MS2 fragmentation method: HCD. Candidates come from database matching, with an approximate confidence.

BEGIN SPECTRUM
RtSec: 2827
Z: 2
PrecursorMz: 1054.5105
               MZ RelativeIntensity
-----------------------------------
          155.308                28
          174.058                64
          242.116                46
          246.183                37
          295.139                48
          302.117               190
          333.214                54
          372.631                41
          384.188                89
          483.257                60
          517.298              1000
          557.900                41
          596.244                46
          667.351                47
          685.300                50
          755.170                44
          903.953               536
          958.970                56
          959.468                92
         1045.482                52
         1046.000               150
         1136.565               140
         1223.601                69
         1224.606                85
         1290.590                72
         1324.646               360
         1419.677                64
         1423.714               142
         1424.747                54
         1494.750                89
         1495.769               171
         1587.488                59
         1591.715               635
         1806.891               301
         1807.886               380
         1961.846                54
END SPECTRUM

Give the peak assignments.
y2 +VK = 246.183, y3 +S = 333.214, y5 +PS = 517.298, y11 = 1136.565, y12 +S = 1223.601, y13 +T = 1324.646, y14 +V = 1423.714, y15 +A = 1494.750, y19 = 1806.891, y19++ = 903.953, b1 +[Acetyl]-M = 174.058, b2 +Q = 302.117, b7 = 685.300, b14 = 1419.677, b16 +GD = 1591.715, y20-H2O++ = 958.970, y20-NH3++ = 959.468, b6-H2O = 596.244, precursor-NH3++ = 1046.000, internal PGS = 242.116, internal PGSAA = 384.188, internal PGSAAV = 483.257, y12 13C = 1224.606, y19 13C = 1807.886

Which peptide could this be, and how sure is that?
[Acetyl]-MQPGSAAVTSGAYRGDPSSVK
How sure: 99%
Other candidates: none in contention